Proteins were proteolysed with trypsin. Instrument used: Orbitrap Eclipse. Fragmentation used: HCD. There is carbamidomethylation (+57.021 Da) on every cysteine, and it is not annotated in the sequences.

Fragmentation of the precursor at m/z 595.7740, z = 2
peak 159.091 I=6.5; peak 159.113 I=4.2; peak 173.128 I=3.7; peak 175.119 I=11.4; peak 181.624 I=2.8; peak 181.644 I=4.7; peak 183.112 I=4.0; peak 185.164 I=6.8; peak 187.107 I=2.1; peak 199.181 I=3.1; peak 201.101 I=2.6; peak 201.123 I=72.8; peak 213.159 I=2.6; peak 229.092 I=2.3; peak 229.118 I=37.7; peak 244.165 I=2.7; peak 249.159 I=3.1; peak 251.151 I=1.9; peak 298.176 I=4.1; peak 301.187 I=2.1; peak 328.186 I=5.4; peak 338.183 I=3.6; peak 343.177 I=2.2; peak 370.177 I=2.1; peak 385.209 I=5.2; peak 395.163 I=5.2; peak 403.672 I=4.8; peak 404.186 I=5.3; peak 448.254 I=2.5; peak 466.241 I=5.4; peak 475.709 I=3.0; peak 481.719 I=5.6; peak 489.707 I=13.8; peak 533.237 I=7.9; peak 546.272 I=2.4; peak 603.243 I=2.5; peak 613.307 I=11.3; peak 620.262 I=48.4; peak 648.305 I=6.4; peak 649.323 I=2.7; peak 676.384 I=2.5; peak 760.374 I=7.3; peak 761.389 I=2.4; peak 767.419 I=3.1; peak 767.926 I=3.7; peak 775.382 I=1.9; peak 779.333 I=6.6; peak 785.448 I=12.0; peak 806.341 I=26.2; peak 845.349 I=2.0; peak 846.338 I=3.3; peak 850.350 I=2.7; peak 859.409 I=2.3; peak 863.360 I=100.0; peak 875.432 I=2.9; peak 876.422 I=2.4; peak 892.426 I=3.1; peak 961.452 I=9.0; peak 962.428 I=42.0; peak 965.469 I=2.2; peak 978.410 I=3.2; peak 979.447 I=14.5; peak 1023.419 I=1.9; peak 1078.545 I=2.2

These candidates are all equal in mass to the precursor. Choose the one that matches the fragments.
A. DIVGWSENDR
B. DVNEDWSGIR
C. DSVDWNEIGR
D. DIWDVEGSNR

Choose A, DIVGWSENDR. Matching b and y ions: 12 for A, 2 for B, 3 for C and 4 for D.

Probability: 99%
Marked peaks:
ion	m/z
imm. W	159.091
y1+	175.119
internal-IV-CO	185.164
a2+	201.123
internal-IV	213.159
b2+	229.118
b3+	328.186
internal-VGW	343.177
b4+	385.209
y6-NH3++	395.163
y6++	403.672
y3+	404.186
y8++	481.719
y4+	533.237
y5-NH3+	603.243
y5+	620.262
y6+	806.341
y7-H2O+	845.349
y7-NH3+	846.338
y7+	863.360
y8+	962.428